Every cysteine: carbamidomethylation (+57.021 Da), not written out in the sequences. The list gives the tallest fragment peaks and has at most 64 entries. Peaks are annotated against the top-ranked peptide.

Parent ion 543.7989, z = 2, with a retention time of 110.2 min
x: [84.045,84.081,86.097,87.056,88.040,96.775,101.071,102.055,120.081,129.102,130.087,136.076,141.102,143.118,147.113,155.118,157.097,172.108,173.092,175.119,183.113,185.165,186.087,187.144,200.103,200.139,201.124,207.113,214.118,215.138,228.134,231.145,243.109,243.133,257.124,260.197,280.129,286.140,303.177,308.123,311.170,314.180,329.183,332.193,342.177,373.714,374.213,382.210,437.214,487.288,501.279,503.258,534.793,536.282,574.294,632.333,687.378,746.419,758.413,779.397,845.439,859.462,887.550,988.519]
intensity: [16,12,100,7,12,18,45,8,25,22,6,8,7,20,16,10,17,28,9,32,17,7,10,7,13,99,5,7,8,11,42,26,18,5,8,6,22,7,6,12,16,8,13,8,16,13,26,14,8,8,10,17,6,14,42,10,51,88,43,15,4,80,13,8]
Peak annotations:
| m/z | ion |
|---|---|
| 175.119 | y1 +R |
| 303.177 | y3 +GA |
| 374.213 | y4 +A |
| 503.258 | y5 +E |
| 574.294 | y6 +A |
| 687.378 | y7 +L |
| 758.413 | y8 +A |
| 859.462 | y9 +T |
| 228.134 | b2 +NL |
| 329.183 | b3 +T |
| 311.170 | b3-H2O |
| 382.210 | b4-H2O |
| 87.056 | a1 |
| 200.139 | a2 |
| 534.793 | p-H2O 2+ |
| 173.092 | int. TA |
| 187.144 | int. LT-CO |
| 200.103 | int. AGA |
| 215.138 | int. LT |
| 84.045 | immonium E-H2O |
| 86.097 | immonium L/I |
| 102.055 | immonium E |
Peptide: NLTALAEAGAR [high]
Modified residues: none
Molecular formula: C45H79N15O16
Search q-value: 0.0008
Precursor neutral mass: 1085.583 Da
Residues whose order the peaks leave open: N1-L2, G9-A10

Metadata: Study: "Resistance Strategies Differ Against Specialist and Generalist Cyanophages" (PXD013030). The sample: organism: Synechococcus; treatment: cyanophage infection. Digestion enzyme: trypsin. Mass spectrometer Q Exactive, fragmentation HCD.